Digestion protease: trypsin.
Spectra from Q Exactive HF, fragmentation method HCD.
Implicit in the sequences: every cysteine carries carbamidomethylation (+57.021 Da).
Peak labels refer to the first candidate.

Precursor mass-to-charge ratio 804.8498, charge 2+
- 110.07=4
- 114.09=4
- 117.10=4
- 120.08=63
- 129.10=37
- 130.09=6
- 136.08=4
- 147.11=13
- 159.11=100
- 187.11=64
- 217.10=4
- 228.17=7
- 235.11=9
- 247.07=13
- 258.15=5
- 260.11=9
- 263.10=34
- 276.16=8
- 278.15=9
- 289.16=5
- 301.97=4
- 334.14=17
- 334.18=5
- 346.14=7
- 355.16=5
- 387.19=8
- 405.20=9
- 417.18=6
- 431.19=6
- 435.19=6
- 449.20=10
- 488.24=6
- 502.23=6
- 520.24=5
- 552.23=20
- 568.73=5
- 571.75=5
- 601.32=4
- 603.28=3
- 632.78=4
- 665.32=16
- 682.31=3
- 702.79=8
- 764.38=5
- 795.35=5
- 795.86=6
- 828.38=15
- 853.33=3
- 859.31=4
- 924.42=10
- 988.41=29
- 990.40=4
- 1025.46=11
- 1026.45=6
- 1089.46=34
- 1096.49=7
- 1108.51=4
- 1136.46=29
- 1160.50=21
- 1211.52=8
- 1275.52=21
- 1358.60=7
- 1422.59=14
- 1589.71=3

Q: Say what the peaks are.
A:
| m/z | ion |
|---|---|
| 120.08 | immonium F |
| 129.10 | y1-H2O |
| 130.09 | y1-NH3 |
| 136.08 | immonium Y |
| 147.11 | y1 |
| 159.11 | a2 |
| 187.11 | b2 |
| 235.11 | internal-FD-CO |
| 258.15 | y2-H2O |
| 263.10 | internal-FD |
| 276.16 | y2 |
| 334.14 | internal-FDA |
| 334.18 | b3 |
| 387.19 | y3-H2O |
| 405.20 | y3 |
| 431.19 | b4-H2O |
| 435.19 | internal-FDAT |
| 449.20 | b4 |
| 488.24 | y4-CH4SO |
| 502.23 | b5-H2O |
| 520.24 | b5 |
| 552.23 | y4 |
| 571.75 | y9-H2O++ |
| 601.32 | y5-CH4SO |
| 603.28 | b6-H2O |
| 665.32 | y5 |
| 702.79 | y11-H2O++ |
| 764.38 | y6-CH4SO |
| 828.38 | y6 |
| 924.42 | y7-CH4SO |
| 988.41 | y7 |
| 1025.46 | y8-CH4SO |
| 1089.46 | y8 |
| 1096.49 | y9-CH4SO |
| 1160.50 | y9 |
| 1211.52 | y10-CH4SO |
| 1275.52 | y10 |
| 1422.59 | y11 |

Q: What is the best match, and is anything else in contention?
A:
- SVFDATCYLM(ox)EEK (prob. 99%)

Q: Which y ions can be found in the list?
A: y1, y2, y3, y4, y5, y6, y7, y8, y9, y10 and y11.

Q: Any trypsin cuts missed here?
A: Missed cleavages: none.

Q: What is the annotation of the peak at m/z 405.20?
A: The ion y3 accounts for m/z 405.20: the last 3 residues (EEK), charge 1+.

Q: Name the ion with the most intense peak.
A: m/z 159.11 is a2: the first 2 residues (SV), charge 1+, minus CO.